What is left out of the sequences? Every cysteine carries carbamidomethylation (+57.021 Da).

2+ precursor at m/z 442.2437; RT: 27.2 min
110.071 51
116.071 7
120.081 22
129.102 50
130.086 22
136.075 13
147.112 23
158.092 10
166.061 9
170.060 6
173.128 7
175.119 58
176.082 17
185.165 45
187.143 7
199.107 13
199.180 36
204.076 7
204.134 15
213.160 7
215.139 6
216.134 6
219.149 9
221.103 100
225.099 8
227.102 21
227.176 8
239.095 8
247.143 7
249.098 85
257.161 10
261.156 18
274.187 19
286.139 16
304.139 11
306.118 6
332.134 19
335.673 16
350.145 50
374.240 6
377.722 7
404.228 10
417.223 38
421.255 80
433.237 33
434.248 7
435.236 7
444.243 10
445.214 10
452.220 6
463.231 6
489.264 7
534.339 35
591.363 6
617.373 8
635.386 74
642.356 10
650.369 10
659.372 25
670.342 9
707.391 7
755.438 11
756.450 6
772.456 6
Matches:
  [Gln->pyro-Glu]-QHTIFVR (confidence 99%)
Chemical formula: C41H62N12O10; Calculated mass: 882.4712 Da; Precursor mass error: +1.9 ppm; Precursor neutral mass: 882.473 Da; Order taken from the database: Q1-H2
Fragment matches: 175.119 = y1+; 274.187 = y2+; 421.255 = y3+; 534.339 = y4+; 635.386 = y5+; 249.098 = b2+; 350.145 = b3+; 463.231 = b4+; 158.092 = y1-NH3+; 257.161 = y2-NH3+; 404.228 = y3-NH3+; 617.373 = y5-H2O+; 377.722 = y6-H2O++; 332.134 = b3-H2O+; 445.214 = b4-H2O+; 221.103 = a2+; 435.236 = a4+; 433.237 = precursor-H2O++; 187.143 = internal TI-CO; 215.139 = internal TI; 219.149 = internal FV-CO; 247.143 = internal FV; 110.071 = H immonium; 120.081 = F immonium

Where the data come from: Organism: Homo sapiens. The sample: run type: fraction series; strain: HCCLM3; material: cells; health: hepatocellular carcinoma; method: Q Exactive, data-dependent LC-MS/MS. Fragmentation: HCD.